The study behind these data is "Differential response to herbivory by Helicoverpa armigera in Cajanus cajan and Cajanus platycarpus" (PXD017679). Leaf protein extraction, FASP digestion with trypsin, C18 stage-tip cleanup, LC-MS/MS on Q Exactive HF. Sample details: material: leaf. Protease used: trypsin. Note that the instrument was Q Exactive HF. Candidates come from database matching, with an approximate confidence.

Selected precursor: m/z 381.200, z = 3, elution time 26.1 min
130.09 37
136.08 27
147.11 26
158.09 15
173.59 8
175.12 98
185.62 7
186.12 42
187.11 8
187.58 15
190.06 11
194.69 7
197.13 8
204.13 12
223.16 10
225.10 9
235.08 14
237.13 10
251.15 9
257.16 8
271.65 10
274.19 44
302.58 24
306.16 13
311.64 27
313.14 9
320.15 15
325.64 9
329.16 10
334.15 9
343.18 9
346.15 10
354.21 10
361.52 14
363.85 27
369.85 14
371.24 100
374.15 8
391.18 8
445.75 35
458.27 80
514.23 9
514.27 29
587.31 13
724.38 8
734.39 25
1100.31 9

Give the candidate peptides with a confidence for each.
1) NHRFESPVR - very strong

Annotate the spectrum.
158.09: y1-NH3 | 175.12: y1 | 186.12: y3++ | 197.13: internal PV | 235.08: b2-NH3 | 257.16: y2-NH3 | 274.19: y2 | 334.15: b5-NH3++ | 343.18: y8+++ | 354.21: y3-NH3 | 371.24: y3 | 391.18: b3-NH3 | 445.75: y7++ | 458.27: y4 | 514.27: y8++ | 587.31: y5 | 734.39: y6